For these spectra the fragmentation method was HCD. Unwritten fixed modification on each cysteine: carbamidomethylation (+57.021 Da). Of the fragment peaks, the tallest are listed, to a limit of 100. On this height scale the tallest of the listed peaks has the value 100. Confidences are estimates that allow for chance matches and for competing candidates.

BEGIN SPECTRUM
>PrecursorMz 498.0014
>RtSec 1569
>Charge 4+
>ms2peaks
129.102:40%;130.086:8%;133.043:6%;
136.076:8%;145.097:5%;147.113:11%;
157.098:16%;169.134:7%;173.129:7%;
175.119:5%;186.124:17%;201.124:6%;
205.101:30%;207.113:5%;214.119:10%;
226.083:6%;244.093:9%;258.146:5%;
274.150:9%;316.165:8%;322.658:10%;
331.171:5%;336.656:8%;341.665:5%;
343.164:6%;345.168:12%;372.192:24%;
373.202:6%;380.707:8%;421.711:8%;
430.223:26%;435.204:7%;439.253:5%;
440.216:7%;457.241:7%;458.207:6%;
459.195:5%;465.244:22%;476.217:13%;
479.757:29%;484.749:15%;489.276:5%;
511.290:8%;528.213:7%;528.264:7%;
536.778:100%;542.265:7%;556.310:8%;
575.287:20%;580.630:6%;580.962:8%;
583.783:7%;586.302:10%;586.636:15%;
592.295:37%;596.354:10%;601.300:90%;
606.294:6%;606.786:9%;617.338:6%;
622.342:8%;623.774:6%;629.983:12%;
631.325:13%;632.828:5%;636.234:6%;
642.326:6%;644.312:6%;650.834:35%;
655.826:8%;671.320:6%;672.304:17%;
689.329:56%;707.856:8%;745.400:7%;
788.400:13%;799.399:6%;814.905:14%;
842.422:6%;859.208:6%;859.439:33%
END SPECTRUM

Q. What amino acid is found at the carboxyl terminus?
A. That is lysine (K).

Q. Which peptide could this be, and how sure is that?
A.
#1 TMKDVNVENVNQQRGEK: 99%

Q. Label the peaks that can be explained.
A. 147.11 [y1+], 489.28 [y4+], 617.34 [y5+], 745.40 [y6+], 373.20 [y6++], 859.44 [y7+], 430.22 [y7++], 479.76 [y8++], 536.78 [y9++], 601.30 [y10++], 650.83 [y11++], 707.86 [y12++], 814.91 [y14++], 586.30 [y15+++], 629.98 [y16+++], 476.22 [b4+], 575.29 [b5+], 689.33 [b6+], 345.17 [b6++], 788.40 [b7+], 129.10 [y1-H2O+], 130.09 [y1-NH3+], 258.15 [y2-H2O+], 421.71 [y7-NH3++], 528.26 [y9-NH3++], 592.30 [y10-H2O++], 642.33 [y11-NH3++], 458.21 [b4-H2O+], 459.20 [b4-NH3+], 671.32 [b6-H2O+], 672.30 [b6-NH3+], 336.66 [b6-NH3++], 205.10 [a2+], 186.12 [internal-VN-CO], 214.12 [internal-VN], 226.08 [internal-EN-H2O], 244.09 [internal-EN], 343.16 [internal-NVE], 457.24 [internal-KDVN], 586.64 [y15+++ iso1]

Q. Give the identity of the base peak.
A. m/z 536.778 is assigned as y9++, that is, the last 9 residues (NVNQQRGEK), charge 2+.

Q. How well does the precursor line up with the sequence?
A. The theoretical m/z is 498.0009, which gives an error of +1.0 ppm.

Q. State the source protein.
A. Microsomal triglyceride transfer protein large subunit (MTTP, P55157), residues 83 to 99.

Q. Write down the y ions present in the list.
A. y1, y4, y5, y6, y7, y8, y9, y10, y11, y12, y14, y15 and y16.